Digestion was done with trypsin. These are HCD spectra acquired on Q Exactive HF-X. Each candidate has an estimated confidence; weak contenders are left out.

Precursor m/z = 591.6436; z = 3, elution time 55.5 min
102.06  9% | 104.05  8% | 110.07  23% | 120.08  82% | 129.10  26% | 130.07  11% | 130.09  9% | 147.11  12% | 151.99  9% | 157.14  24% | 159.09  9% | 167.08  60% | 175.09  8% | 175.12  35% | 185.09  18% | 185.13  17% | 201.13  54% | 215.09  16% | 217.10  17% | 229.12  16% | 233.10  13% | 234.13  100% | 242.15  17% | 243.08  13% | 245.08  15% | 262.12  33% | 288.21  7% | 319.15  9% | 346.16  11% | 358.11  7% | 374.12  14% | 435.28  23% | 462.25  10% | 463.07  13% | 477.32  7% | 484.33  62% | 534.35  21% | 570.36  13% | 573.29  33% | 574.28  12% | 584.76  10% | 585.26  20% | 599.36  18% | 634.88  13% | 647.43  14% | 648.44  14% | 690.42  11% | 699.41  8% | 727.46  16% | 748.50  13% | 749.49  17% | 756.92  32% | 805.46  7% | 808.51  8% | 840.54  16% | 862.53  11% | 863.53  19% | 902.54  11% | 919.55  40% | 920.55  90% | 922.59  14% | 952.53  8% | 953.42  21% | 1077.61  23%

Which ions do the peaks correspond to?
m/z 102.06: a1
m/z 104.05: imm M
m/z 159.09: imm W
m/z 175.12: y1
m/z 233.10: a2
m/z 243.08: b2-18
m/z 358.11: b3-18
m/z 374.12: int(DEE)
m/z 477.32: y8^2
m/z 484.33: y4
m/z 570.36: y9^2
m/z 599.36: y5
m/z 634.88: y10^2
m/z 699.41: y11^2
m/z 727.46: y6
m/z 756.92: y12^2
m/z 840.54: y7

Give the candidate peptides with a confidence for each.
EMDEEWLLKDPIVR (prob. 0.99)
Probably co-isolated: NFGNTLVFIR (2+), giving b2 262.12, y2 288.21, b3 319.15, y3 435.28, y4 534.35, y5 647.43, y7 862.53, y8 919.55